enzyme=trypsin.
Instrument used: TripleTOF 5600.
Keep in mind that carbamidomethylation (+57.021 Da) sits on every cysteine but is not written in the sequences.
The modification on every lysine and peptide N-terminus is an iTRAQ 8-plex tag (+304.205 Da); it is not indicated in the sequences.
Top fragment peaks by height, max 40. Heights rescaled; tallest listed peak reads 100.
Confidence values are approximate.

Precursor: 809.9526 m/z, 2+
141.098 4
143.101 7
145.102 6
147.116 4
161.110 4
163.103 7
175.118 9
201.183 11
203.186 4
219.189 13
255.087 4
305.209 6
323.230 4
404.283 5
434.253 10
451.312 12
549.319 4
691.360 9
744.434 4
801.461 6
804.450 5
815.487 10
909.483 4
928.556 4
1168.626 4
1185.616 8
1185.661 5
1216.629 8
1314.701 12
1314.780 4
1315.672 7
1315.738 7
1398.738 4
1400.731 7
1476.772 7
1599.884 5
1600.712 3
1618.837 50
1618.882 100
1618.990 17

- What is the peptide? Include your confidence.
  EQEIATQNIIR
Match confidence: 99%
Could also be: none

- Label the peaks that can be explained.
  b9-NH3 at 1314.701; y7 at 815.487; b1 at 434.253; b3 at 691.360; y1 at 175.118; b4 at 804.450; y10 at 1185.661; y8 at 928.556; y10-NH3 at 1168.626; y6 at 744.434